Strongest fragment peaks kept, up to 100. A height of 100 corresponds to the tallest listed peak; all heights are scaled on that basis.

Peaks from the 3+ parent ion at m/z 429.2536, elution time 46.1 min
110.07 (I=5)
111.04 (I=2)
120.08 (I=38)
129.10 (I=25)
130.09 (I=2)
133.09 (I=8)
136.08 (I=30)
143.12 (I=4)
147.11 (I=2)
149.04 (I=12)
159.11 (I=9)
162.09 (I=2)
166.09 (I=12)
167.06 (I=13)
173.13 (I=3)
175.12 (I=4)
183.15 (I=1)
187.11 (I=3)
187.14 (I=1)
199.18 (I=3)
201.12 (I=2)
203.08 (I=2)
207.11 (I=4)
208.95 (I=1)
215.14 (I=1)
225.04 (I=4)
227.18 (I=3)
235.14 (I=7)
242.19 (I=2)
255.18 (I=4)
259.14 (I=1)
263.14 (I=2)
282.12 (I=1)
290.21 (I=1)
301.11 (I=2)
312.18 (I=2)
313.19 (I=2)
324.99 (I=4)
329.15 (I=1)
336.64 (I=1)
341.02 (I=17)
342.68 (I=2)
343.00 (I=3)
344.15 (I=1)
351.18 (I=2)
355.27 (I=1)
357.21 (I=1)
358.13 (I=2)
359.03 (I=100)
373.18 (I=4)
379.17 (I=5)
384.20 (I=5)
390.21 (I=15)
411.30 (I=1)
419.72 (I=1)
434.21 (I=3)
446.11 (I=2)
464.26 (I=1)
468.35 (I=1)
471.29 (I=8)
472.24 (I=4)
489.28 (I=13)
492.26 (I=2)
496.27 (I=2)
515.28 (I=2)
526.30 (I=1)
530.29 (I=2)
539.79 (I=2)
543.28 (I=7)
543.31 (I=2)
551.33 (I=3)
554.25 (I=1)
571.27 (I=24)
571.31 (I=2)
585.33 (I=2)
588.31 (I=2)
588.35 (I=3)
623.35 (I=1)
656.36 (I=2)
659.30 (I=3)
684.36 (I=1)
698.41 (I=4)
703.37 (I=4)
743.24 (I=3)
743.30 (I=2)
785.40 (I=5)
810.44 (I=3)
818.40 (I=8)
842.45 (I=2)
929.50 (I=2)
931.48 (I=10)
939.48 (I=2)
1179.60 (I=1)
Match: ILKIDDVVNTR (highly likely)
Formula: C56H100N16O18; Mass error: -0.9 ppm; Share of listed intensity explained: 14%; Bonds covered: 8 of 10; From protein: T-complex protein 1 subunit delta (CCT4, P50991); Protein positions: 529-539
Annotation: 175.12 = y1, 199.18 = a2, 227.18 = b2, 259.14 = y2-NH3, 355.27 = b3, 373.18 = y3-NH3, 390.21 = y3, 468.35 = b4, 489.28 = y4, 530.29 = y9²⁺, 588.35 = y5, 698.41 = b6, 703.37 = y6, 818.40 = y7, 931.48 = y8

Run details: The sample comes from Homo sapiens. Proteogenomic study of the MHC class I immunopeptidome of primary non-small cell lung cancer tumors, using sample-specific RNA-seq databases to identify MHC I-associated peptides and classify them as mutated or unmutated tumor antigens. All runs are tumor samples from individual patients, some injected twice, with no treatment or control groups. Sample conditions: material: lung tumor tissue; clinical group: non-small cell lung carcinoma; extract: MHC class I immunoprecipitation (W6/32), eluted peptides. The experiment did not involve protease digestion of the sample. These spectra were measured on orbitrap.